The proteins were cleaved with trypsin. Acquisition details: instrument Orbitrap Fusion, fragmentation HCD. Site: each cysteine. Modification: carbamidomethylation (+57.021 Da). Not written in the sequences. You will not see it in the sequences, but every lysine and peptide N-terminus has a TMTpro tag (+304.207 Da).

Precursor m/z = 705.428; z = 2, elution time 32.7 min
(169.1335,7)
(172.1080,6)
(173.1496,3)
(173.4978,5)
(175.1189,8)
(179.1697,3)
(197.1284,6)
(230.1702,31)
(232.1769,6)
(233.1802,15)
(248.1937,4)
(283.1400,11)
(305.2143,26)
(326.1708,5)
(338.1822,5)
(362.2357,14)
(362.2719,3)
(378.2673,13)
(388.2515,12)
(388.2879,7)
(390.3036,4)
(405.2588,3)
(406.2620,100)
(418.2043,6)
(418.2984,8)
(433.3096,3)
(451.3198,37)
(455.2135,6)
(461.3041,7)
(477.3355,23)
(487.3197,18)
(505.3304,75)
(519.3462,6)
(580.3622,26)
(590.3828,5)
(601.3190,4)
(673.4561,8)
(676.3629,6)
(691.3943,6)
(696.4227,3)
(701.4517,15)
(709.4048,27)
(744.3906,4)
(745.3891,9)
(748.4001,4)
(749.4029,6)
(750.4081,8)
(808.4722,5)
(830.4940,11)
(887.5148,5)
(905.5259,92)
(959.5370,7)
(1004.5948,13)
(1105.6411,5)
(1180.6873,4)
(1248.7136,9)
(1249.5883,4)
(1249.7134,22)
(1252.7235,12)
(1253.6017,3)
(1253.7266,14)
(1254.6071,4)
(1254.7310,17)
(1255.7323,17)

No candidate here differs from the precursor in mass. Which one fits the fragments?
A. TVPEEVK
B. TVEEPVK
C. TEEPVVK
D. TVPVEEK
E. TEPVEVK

Select D (TVPVEEK). b and y ions matched in the spectrum: 7 for A, 6 for B, 4 for C, 11 for D and 4 for E.

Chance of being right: 99%
Matched peaks: 169.1335 = int. VP-CO; 197.1284 = int. VP; 305.2143 = intact tag; 326.1708 = int. PVE; 378.2673 = a1; 406.2620 = b1; 433.3096 = y1-H2O; 451.3198 = y1; 455.2135 = int. PVEE; 477.3355 = a2; 487.3197 = b2-H2O; 505.3304 = b2; 580.3622 = y2; 673.4561 = a4; 691.3943 = y3-H2O; 696.4227 = precursor-H2O^2+; 701.4517 = b4; 709.4048 = y3; 808.4722 = y4; 830.4940 = b5; 887.5148 = y5-H2O; 905.5259 = y5; 959.5370 = b6; 1004.5948 = y6